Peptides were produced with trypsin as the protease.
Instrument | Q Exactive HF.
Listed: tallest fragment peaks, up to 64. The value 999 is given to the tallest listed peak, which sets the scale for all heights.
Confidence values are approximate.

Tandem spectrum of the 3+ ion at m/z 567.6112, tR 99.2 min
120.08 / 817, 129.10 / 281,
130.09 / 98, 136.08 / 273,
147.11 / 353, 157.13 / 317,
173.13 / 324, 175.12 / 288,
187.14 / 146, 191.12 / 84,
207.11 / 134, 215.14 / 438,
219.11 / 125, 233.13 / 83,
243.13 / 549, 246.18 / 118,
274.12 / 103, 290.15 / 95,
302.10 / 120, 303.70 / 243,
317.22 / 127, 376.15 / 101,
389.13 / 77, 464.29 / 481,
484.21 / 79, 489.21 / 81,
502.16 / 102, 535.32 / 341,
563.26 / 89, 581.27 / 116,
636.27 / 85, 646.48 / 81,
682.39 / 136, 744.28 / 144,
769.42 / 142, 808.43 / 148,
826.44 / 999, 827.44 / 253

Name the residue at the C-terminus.
That is lysine (K).

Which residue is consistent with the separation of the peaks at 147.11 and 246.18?
Peak-to-peak difference 99.07; matches valine (V), residue mass 99.07.

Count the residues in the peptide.
Residues: 16.

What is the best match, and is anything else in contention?
  IEMDGESIGSFAFAVK (99%)

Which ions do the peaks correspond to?
m/z 147.11: y1
m/z 246.18: y2
m/z 317.22: y3
m/z 464.29: y4
m/z 535.32: y5
m/z 682.39: y6
m/z 769.42: y7
m/z 826.44: y8
m/z 243.13: b2
m/z 489.21: b4
m/z 129.10: y1-18
m/z 130.09: y1-17
m/z 808.43: y8-18
m/z 744.28: b7-18
m/z 215.14: a2
m/z 191.12: internal FA-28
m/z 219.11: internal FA
m/z 290.15: internal AFA
m/z 302.10: internal DGE
m/z 389.13: internal DGES
m/z 120.08: Imm-F

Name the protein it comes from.
ABC transporter substrate-binding protein/permease (IGS65_004085, A0AAX1K5A2), residues 198 to 213.

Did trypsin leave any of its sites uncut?
There are none.